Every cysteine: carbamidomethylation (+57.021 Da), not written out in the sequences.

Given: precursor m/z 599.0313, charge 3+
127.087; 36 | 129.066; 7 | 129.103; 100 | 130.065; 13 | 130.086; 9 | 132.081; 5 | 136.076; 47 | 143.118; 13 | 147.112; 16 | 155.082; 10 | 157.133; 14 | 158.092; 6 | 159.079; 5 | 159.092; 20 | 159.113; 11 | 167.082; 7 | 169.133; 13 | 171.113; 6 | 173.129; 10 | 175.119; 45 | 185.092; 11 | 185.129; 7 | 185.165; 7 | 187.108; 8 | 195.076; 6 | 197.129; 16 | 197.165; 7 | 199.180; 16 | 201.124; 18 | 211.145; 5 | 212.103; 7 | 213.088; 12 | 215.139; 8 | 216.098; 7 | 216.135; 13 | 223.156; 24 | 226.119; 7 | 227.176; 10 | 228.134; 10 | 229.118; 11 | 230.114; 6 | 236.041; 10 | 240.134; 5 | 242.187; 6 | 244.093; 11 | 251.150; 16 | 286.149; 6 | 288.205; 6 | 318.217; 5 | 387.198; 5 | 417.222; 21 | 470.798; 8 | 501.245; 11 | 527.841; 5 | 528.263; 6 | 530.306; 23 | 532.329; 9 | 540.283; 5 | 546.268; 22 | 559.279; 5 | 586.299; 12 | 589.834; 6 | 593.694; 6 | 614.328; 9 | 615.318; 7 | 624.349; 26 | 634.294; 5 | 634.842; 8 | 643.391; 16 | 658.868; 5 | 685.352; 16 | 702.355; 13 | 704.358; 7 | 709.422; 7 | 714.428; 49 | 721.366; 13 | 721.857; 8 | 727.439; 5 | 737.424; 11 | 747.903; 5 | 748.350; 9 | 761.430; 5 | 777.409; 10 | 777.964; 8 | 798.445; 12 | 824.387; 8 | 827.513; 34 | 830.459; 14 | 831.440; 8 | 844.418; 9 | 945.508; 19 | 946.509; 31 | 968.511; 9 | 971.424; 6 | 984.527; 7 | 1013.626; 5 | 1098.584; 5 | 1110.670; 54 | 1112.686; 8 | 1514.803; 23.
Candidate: KILDSKPSVLALNIQR
Posterior probability: 99%
Modifications: none
Monoisotopic mass: 1794.0727 Da
Precursor error: -0.4 ppm
Bonds covered: 7 of 15
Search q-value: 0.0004
Peak identities: y1-NH3+ = 158.092; b3-H2O++ = 169.133; y1+ = 175.119; b2+ = 242.187; y2-NH3+ = 286.149; y4+ = 530.306; b10-H2O++ = 532.329; y5+ = 643.391; y6+ = 714.428; y7+ = 827.513; y10+ = 1110.670

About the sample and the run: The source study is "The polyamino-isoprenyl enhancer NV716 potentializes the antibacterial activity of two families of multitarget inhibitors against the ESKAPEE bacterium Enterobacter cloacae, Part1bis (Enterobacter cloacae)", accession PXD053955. Organism(s): Enterobacter cloacae. The sample: strain: ATCC 23355; material: cell lysate; extract: streptavidin enrichment of click-labelled proteins. The digestion used trypsin. For these measurements the instrument was Q Exactive Plus. Charge deconvolution was applied to those fragments whose charge was readable.